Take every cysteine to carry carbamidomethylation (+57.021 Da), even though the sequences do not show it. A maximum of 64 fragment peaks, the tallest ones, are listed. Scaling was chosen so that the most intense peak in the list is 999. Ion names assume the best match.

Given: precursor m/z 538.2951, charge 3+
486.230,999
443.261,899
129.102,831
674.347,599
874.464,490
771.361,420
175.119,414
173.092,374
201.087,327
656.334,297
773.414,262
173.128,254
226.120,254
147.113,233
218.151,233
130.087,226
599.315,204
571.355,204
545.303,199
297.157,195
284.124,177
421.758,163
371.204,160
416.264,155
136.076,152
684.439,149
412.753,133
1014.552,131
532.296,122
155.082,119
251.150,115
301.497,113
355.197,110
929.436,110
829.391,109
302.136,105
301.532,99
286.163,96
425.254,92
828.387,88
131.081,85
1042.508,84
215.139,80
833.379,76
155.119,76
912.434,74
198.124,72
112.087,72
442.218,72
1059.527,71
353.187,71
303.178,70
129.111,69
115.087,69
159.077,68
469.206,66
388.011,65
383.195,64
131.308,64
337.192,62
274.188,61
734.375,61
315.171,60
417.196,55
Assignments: y1 +K (147.113), y2 +A (218.151), y4 +PQ (443.261), y5 +K (571.355), y6 +L (684.439), y8++ +GT (421.758), y10 +GD (1014.552), b3 +RVD (371.204), b4 +D (486.230), b5 +I (599.315), b6 +G (656.334), b7 +D (771.361), b8 +G (828.387), b9 +T (929.436), b10 +L (1042.508), y1-H2O (129.102), y1-NH3 (130.087), y4-H2O (425.254), y8-H2O++ (412.753), b4-NH3 (469.206), a1 (129.111), precursor-H2O+++ (532.296), internal-GT-CO (131.081), internal-GT (159.077), internal-PQ-CO (198.124), internal-TL (215.139), internal-PQ (226.120), internal-PQA (297.157), immonium R-NH3 (112.087)
Top hit: RVDDIGDGTLKPQAK
ID confidence: confident, 99%
Alternatives: n/a
Molecular formula: C68H117N21O24
Calculated monoisotopic mass: 1611.8580 Da
Error: +3.4 ppm
Intensity explained: 56%
Bonds covered: 11 of 14
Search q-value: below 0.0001
Organism: Streptomyces peucetius
Precursor neutral mass: 1611.863 Da
Probably co-isolated: AETVEELQR, charge 2, m/z 537.78; its peaks: y1 (175.119), b2 (201.087), b3 (302.136), y2 (303.178), y3 (416.264), y4 (545.303), y5 (674.347), y6 (773.414), y7 (874.464)

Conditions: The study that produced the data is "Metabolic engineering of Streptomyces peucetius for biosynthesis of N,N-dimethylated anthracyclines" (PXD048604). Species sampled: Streptomyces peucetius subsp. caesius. Enzymatic digestion was performed using trypsin. The mass spectrometer used was Q Exactive HF, with HCD as the fragmentation method.